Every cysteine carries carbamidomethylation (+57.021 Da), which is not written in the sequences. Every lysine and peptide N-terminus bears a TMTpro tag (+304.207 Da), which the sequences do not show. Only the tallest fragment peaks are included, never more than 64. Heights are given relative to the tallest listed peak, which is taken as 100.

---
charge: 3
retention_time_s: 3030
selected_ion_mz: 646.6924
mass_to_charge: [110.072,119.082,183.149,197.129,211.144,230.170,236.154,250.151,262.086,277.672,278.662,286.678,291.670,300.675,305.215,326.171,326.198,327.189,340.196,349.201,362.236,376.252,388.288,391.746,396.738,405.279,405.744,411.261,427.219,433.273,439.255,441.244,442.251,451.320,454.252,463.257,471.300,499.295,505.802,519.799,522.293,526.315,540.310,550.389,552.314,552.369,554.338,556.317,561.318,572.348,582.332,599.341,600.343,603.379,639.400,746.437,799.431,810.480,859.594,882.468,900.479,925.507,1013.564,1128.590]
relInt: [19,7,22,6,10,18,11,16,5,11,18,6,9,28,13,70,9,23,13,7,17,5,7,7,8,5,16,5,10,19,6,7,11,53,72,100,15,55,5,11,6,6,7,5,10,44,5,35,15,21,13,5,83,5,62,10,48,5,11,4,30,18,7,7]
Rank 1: GHTPLDLTCSTK
Chance of being right: 99%
Modified residues: only the fixed ones | Calculated monoisotopic mass: 1937.0537 Da | Precursor mass error: +0.8 ppm | Explained intensity: 77% | Bonds covered: 11 of 11 | From protein: Nuclear factor NF-kappa-B p100 subunit (NFKB2, Q00653) | Protein positions: 730-741 | Neutral mass: 1937.055 Da
Ions assigned:
* 451.320 = y(1)
* 552.369 = y(2)
* 639.400 = y(3)
* 799.431 = y(4)
* 900.479 = y(5)
* 1013.564 = y(6)
* 1128.590 = y(7)
* 362.236 = b(1)
* 499.295 = b(2)
* 250.151 = b(2)++
* 600.343 = b(3)
* 300.675 = b(3)++
* 349.201 = b(4)++
* 810.480 = b(5)
* 405.744 = b(5)++
* 925.507 = b(6)
* 463.257 = b(6)++
* 519.799 = b(7)++
* 882.468 = y(5)-H2O
* 582.332 = b(3)-H2O
* 291.670 = b(3)-H2O++
* 340.196 = b(4)-H2O++
* 396.738 = b(5)-H2O++
* 454.252 = b(6)-H2O++
* 561.318 = b(8)-H2O++
* 471.300 = a(2)
* 572.348 = a(3)
* 183.149 = int(PL-CO)
* 211.144 = int(PL)
* 262.086 = int(TC)
* 326.171 = int(PLD)
* 427.219 = int(TPLD)
* 439.255 = int(PLDL)
* 110.072 = Imm-H
* 305.215 = intact tag

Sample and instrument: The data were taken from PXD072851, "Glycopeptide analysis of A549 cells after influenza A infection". Sample conditions: organism: Homo sapiens; influenza A virus; strain: A549; material: cells; fraction: F14. Proteins were subjected to digestion with trypsin. Which fragmentation method? HCD.